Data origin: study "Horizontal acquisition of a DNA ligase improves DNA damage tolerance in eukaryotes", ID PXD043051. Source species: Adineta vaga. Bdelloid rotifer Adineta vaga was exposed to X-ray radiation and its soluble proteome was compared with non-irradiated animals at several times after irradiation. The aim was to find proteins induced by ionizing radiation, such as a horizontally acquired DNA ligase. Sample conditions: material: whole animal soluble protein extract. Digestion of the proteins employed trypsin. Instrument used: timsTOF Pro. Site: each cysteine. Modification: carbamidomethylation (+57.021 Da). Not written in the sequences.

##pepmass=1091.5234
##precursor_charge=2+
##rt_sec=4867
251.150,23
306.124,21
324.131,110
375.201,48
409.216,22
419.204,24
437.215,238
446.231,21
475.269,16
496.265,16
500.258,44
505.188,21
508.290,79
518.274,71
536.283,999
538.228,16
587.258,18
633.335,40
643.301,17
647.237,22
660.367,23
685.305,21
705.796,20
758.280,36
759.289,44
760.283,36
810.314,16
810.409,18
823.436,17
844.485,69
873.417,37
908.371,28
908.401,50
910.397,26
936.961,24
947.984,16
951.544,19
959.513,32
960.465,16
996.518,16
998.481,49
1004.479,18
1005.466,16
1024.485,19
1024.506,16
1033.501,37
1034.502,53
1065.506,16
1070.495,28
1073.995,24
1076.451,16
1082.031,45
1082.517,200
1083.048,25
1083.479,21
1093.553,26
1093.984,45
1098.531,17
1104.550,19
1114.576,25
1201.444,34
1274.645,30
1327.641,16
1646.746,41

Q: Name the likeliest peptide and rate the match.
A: EGHLVPCDWEDALSVVAER - near certain, 99%

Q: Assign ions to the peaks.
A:
- internal HL, 251.150
- b3-H2O, 306.124
- b3, 324.131
- y3, 375.201
- b4-H2O, 419.204
- b4, 437.215
- a5, 508.290
- b5-H2O, 518.274
- b5, 536.283
- b6, 633.335
- y6, 660.367
- y8, 844.485
- y15++, 873.417
- b8, 908.401
- y9, 959.513
- y17++, 998.481
- b18++, 1004.479
- b9-H2O, 1076.451
- prec-H2O++, 1082.517
- y11, 1274.645
- y14, 1646.746

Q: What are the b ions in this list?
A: b3, b4, b5, b6, b8 and b18.